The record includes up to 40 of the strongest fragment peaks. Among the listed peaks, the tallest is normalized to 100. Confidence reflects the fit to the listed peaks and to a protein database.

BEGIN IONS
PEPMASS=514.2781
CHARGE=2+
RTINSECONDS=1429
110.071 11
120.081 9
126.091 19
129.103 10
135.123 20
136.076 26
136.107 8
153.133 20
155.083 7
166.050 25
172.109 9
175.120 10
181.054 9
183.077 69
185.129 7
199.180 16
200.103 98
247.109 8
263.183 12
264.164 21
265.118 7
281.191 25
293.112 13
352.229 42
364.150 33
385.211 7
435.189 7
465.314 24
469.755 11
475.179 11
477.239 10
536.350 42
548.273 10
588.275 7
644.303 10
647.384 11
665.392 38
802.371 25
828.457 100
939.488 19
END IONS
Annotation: 153.133 [y1], 281.191 [y2], 352.229 [y3], 465.314 [y4], 536.350 [y5], 665.392 [y6], 828.457 [y7], 200.103 [b2], 135.123 [y1-H2O], 136.107 [y1-NH3], 263.183 [y2-H2O], 264.164 [y2-NH3], 647.384 [y6-H2O], 939.488 [y8-NH3], 469.755 [y8-H2O 2+], 183.077 [b2-NH3], 475.179 [b4-NH3], 172.109 [a2], 185.129 [internal AL], 265.118 [internal YE-CO], 293.112 [internal YE], 364.150 [internal YEA], 385.211 [internal EALA], 136.076 [immonium Y]
Proposed peptide: AQYEALAQK(+6) [almost certain]
Molecular formula: C39[13C]6H72N12O15 | Calculated monoisotopic mass: 1026.5441 Da | Precursor error: -2.4 ppm | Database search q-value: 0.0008 | Protein: Keratin, type I cytoskeletal 18 (Krt18, P05784) | Protein's organism: Mus musculus | Precursor neutral mass: 1026.542 Da

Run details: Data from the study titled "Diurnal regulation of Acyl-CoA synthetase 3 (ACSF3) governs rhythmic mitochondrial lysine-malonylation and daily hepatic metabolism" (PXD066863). Sample from Mus musculus. Experimental condition: material: liver; genotype: Acsf3 knockdown (sh-Acsf3); time: 21 hour; extract: anti-malonyl-lysine antibody enrichment; spike-in: heavy SILAC liver reference mix. The digestion used trypsin. Peptides were fragmented with HCD and the spectra were recorded on Orbitrap Exploris 480.